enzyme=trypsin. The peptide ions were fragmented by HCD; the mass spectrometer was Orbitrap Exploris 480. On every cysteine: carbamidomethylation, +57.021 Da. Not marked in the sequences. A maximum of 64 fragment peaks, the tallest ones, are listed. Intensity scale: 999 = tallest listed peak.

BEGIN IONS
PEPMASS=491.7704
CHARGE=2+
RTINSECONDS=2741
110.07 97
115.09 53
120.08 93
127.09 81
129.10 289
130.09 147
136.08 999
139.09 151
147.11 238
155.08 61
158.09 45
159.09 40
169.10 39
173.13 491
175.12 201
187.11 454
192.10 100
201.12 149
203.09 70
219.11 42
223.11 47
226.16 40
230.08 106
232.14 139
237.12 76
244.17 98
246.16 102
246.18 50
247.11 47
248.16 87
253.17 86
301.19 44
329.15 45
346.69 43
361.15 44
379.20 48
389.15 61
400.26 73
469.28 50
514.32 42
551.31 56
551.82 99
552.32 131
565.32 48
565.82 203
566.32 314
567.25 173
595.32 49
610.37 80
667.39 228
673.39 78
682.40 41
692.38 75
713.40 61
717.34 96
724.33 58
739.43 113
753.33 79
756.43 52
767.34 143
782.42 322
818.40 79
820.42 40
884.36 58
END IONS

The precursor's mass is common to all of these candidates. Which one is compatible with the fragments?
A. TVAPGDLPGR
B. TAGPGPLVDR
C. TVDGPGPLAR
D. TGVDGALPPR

TVDGPGPLAR, candidate C.

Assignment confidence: 0.99
Fragment annotation:
173.13,a2
782.42,y8
667.39,y7
175.12,y1
201.12,b2
246.16,y2
610.37,y6
158.09,y1-NH3
Apparently also in the isolation window: LRPFPAGPK (2+, m/z 491.80): y1 147.11, y2 244.17, y3 301.19, y5 469.28, b4 514.32, b6 682.40, y7 713.40, b7 739.43